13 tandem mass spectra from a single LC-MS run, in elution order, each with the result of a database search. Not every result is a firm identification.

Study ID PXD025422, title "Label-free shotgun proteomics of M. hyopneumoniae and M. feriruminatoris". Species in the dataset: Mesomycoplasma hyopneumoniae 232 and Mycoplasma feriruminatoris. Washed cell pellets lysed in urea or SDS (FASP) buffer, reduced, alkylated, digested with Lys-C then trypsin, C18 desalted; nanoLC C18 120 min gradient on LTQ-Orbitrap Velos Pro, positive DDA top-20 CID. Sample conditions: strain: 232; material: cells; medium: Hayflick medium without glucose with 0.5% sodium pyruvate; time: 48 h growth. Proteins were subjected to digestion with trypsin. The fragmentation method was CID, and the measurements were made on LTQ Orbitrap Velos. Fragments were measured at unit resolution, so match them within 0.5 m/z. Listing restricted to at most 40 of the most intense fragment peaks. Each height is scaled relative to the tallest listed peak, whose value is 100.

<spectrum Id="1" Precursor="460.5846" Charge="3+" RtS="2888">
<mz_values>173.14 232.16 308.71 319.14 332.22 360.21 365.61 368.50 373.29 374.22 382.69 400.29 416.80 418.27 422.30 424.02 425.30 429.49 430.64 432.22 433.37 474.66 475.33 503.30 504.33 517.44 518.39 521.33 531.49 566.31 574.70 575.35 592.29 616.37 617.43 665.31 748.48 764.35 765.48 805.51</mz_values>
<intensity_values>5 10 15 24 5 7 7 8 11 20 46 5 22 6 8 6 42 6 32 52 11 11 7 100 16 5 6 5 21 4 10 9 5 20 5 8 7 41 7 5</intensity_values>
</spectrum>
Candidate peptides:
1) LHNNAN[Deamidated]VIALSGR (confidence 40%)
2) LHNN[Deamidated]ANVIALSGR (confidence 30%)
3) LHN[Deamidated]NANVIALSGR (confidence 25%)
Positional isomers that this scan does not fully resolve.
Annotated peaks (top candidate):
232.16	y2
319.14	y3
432.22	y4
503.30	y5
616.37	y6
308.71	y6 2+
665.31	b6
764.35	b7
382.69	b7 2+
474.66	b9 2+
531.49	b10 2+
574.70	b11 2+
433.37	y4 isotope
504.33	y5 isotope
617.43	y6 isotope
765.48	b7 isotope

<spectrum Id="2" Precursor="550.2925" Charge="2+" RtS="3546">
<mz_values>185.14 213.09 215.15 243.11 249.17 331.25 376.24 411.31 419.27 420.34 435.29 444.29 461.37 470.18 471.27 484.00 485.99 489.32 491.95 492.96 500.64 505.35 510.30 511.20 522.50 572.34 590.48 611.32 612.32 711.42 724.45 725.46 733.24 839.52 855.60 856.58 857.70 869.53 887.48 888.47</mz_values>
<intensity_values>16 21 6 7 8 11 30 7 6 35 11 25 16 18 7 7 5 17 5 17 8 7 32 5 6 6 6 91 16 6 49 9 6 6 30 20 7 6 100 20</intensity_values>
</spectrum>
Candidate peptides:
1) VLYITN[Deamidated]GYR (confidence 95%)
Annotated peaks:
510.30	y4
611.32	y5
724.45	y6
887.48	y7
444.29	y7 2+
213.09	b2
376.24	b3
489.32	b4
590.48	b5
869.53	y7-H2O
435.29	y7-H2O 2+
572.34	b5-H2O
185.14	a2
461.37	a4
511.20	y4 isotope
612.32	y5 isotope
725.46	y6 isotope
888.47	y7 isotope

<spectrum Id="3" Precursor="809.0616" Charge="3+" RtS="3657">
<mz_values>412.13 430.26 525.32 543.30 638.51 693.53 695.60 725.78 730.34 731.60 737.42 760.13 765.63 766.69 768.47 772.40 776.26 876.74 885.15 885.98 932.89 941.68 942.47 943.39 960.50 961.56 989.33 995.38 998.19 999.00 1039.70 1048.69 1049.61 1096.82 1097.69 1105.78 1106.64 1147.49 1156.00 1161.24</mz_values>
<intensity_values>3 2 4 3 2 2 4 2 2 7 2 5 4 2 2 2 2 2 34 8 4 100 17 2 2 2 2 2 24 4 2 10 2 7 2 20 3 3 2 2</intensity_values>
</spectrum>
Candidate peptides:
1) LTNTIIYSENQYEHNQDTIK picked at isotope +1 (confidence 98%)
Annotated peaks:
1147.49	y9
695.60	y11 2+
760.13	y12 2+
885.15	y14 2+
941.68	y15 2+
998.19	y16 2+
1048.69	y17 2+
1105.78	y18 2+
543.30	b5
412.13	b4-H2O
525.32	b5-H2O

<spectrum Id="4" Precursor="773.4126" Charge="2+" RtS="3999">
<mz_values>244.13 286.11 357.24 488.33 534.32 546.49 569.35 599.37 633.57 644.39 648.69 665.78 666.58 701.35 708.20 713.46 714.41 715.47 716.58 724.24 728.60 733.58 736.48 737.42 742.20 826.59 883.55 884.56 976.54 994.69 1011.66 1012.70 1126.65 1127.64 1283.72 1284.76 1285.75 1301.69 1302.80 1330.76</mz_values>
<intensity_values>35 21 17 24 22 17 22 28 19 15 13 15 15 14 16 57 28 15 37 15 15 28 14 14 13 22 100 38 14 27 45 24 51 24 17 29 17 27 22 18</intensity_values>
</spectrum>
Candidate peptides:
1) LTGFDQGLNNQLPK picked at isotope +1 (confidence 99%)
Annotated peaks:
357.24	y3
599.37	y5
713.46	y6
826.59	y7
883.55	y8
1011.66	y9
1126.65	y10
1330.76	y12
716.58	y13 2+
534.32	b5
1301.69	b12
644.39	b6-H2O
701.35	b7-H2O
1283.72	b12-H2O
1284.76	b12-NH3
244.13	y2 or a3
714.41	y6 isotope
884.56	y8 isotope
1012.70	y9 isotope
1127.64	y10 isotope
1285.75	b12-NH3 isotope
1302.80	b12 isotope

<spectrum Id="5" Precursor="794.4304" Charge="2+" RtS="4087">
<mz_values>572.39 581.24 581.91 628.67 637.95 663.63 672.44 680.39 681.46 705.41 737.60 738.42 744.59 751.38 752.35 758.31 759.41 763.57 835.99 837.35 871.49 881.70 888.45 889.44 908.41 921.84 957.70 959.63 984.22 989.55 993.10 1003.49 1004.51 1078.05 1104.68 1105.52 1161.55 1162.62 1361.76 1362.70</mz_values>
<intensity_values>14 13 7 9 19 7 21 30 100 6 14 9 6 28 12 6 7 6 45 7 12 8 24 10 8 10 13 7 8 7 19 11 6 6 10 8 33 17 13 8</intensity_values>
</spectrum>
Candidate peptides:
1) IISIGTN[Deamidated]HAGTSFLR (confidence 98%)
Annotated peaks:
680.39	y6
751.38	y7
888.45	y8
1003.49	y9
1104.68	y10
1161.55	y11
581.24	y11 2+
637.95	y12 2+
1361.76	y13
681.46	y13 2+
837.35	b8
908.41	b9
871.49	y8-NH3
572.39	y11-H2O 2+
672.44	a7 or y13-H2O 2+
752.35	y7 isotope
889.44	y8 isotope
1004.51	y9 isotope
1105.52	y10 isotope
1162.62	y11 isotope
1362.70	y13 isotope

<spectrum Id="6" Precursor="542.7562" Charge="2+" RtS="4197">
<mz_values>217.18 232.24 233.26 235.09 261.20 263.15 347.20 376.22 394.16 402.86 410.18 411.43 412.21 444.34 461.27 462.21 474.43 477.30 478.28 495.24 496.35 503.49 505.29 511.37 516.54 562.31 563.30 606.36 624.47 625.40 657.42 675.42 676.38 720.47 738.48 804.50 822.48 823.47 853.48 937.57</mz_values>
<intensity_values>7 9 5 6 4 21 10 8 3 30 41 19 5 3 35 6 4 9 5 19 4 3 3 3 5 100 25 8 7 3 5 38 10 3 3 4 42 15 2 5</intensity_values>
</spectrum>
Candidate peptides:
1) FDFLTNN[Deamidated]GR (confidence 98%)
Annotated peaks:
232.24	y2
347.20	y3
461.27	y4
562.31	y5
675.42	y6
822.48	y7
937.57	y8
263.15	b2
410.18	b3
624.47	b5
738.48	b6
853.48	b7
444.34	y4-NH3
657.42	y6-H2O
804.50	y7-H2O
402.86	y7-H2O 2+
505.29	b4-H2O
606.36	b5-H2O
720.47	b6-H2O
235.09	a2
495.24	a4
462.21	y4 isotope
563.30	y5 isotope
625.40	b5 isotope
676.38	y6 isotope
823.47	y7 isotope

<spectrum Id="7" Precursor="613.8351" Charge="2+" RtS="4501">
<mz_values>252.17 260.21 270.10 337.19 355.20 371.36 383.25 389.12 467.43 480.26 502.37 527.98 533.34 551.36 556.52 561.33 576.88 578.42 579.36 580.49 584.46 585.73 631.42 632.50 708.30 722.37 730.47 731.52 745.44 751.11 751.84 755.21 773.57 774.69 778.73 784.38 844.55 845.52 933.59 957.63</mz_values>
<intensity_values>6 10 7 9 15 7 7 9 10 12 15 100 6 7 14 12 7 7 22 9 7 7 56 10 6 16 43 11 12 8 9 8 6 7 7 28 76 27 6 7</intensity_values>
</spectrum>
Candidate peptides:
1) N[Deamidated]GPINVELELK (confidence 98%)
Annotated peaks:
260.21	y2
502.37	y4
631.42	y5
730.47	y6
844.55	y7
957.63	y8
527.98	y9 2+
556.52	y10 2+
270.10	b3
383.25	b4
371.36	y3-H2O
252.17	b3-H2O
480.26	b5-NH3
578.42	b6-H2O
579.36	b6-NH3
708.30	b7-NH3
355.20	a4
580.49	b6-NH3 isotope
632.50	y5 isotope
731.52	y6 isotope
845.52	y7 isotope

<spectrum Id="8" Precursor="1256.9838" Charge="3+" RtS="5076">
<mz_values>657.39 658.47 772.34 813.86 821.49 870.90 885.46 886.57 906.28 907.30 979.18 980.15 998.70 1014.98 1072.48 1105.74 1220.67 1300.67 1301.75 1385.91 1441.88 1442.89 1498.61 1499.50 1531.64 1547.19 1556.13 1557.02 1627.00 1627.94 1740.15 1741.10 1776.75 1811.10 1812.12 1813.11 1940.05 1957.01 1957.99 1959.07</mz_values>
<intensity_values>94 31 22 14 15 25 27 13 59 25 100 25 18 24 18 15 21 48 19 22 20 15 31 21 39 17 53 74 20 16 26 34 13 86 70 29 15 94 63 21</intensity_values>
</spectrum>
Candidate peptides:
1) VHQILDNKPGYVYVLAPN[Deamidated]STSENDIILDPQVDAK picked at isotope +2 (confidence 50%)
2) VHQILDNKPGYVYVLAPNSTSEN[Deamidated]DIILDPQVDAK picked at isotope +2 (confidence 40%)
3) something else (confidence 10%)
Annotated peaks (top candidate):
657.39	y6
772.34	y7
885.46	y8
998.70	y9
1557.02	y14
1957.01	y18
979.18	y18 2+
1014.98	y19 2+
1531.64	y28 2+
1627.00	b14
813.86	b14 2+
1740.15	b15
870.90	b15 2+
906.28	b16 2+
1441.88	b26 2+
1498.61	b27 2+
1556.13	b28 2+
1940.05	y18-NH3
1547.19	b28-H2O 2+ or b28-NH3 2+
1811.10	b16 or b33 2+
658.47	y6 isotope
886.57	y8 isotope
1627.94	b14 isotope
1741.10	b15 isotope
1957.99	y18 isotope

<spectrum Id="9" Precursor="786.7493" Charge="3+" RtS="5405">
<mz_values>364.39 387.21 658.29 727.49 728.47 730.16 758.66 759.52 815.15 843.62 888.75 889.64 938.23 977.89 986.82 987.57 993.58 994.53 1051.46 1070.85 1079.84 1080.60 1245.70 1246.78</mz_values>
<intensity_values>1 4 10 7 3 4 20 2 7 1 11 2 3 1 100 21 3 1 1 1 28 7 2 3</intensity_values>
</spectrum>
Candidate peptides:
1) SLGEPVFLGPDYQLDPVLDRK (confidence 90%)
Annotated peaks:
727.49	y6
1246.78	y10
730.16	y12 2+
758.66	y13 2+
815.15	y14 2+
888.75	y15 2+
938.23	y16 2+
986.82	y17 2+
658.29	y17 3+
1079.84	y19 2+
387.21	b4
728.47	y6 isotope

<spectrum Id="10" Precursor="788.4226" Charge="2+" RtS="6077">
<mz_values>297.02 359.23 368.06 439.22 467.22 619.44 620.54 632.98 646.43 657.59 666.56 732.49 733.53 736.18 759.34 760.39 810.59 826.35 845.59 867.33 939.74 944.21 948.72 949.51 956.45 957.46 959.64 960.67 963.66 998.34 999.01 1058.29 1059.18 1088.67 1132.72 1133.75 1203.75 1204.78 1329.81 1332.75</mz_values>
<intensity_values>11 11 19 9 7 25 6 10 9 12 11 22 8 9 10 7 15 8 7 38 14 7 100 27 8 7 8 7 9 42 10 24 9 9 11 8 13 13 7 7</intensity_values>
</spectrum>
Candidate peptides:
1) NEQDENLIFILVK picked at isotope +1 (confidence 95%)
Annotated peaks:
359.23	y3
619.44	y5
732.49	y6
845.59	y7
959.64	y8
1088.67	y9
1203.75	y10
666.56	y11 2+
956.45	b8
1329.81	b11
657.59	y11-H2O 2+
826.35	b7-NH3
620.54	y5 isotope
733.53	y6 isotope
1204.78	y10 isotope

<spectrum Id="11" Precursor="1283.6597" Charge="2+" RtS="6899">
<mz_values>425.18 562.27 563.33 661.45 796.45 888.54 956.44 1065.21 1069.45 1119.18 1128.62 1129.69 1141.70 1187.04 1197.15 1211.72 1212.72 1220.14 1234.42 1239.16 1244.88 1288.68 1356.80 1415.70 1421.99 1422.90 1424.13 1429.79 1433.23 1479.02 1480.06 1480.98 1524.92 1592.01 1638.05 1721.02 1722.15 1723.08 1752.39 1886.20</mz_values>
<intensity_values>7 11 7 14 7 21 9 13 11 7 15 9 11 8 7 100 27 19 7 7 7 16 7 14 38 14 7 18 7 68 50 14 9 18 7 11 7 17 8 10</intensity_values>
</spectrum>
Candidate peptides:
1) FYQ[Deamidated]N[Deamidated]GAYELGPIPIINIVSEAQK (confidence 70%)
2) FYQ[Deamidated]NGAYELGPIPIINIVSEAQK picked at isotope +1 (confidence 15%)
Annotated peaks (top candidate):
562.27	y5
661.45	y6
888.54	y8
1211.72	y11
1421.99	y13
1479.02	y14
1592.01	y15
796.45	y15 2+
1721.02	y16
1128.62	y21 2+ or b10-NH3
1212.72	y11 isotope
1422.90	y13 isotope
1480.06	y14 isotope
1722.15	y16 isotope

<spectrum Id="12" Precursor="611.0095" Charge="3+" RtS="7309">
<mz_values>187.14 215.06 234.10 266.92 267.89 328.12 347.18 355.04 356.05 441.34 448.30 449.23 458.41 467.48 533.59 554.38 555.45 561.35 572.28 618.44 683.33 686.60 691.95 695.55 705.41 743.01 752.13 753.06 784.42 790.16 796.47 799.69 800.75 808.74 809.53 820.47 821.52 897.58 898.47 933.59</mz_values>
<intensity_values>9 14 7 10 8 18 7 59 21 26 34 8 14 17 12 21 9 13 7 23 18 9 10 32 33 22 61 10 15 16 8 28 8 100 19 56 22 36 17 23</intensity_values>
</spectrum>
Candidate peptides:
1) DVILIDDILDSGITLSK picked at isotope +1 (confidence 99%)
Annotated peaks:
234.10	y2
347.18	y3
448.30	y4
561.35	y5
618.44	y6
705.41	y7
820.47	y8
933.59	y9
467.48	y9 2+
695.55	y13 2+
752.13	y14 2+
808.74	y15 2+
215.06	b2
328.12	b3
441.34	b4
554.38	b5
784.42	b7
897.58	b8
691.95	b13 2+
458.41	y9-H2O 2+
572.28	y11-H2O 2+
686.60	y13-H2O 2+
790.16	b15-H2O 2+
187.14	a2
555.45	b5 isotope
821.52	y8 isotope
898.47	b8 isotope

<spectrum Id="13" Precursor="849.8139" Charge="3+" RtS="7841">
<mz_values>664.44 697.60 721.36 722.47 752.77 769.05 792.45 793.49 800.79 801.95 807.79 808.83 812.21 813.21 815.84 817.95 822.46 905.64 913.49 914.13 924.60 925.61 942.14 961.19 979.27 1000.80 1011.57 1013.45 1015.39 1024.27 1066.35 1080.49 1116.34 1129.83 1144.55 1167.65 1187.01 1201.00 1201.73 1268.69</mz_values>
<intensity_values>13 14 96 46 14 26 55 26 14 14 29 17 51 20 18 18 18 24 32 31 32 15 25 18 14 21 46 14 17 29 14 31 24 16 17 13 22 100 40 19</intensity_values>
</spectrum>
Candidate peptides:
1) RSAIVIGGGISPAVTDFIAGYLAGIK picked at isotope +1 (confidence 99%)
Annotated peaks:
664.44	y6
721.36	y7
792.45	y8
905.64	y9
1167.65	y11
1268.69	y12
812.21	y16 2+
924.60	b10
1011.57	b11
913.49	b19 2+
942.14	b20 2+
1080.49	b22 2+
1201.00	b25 2+
722.47	y7 isotope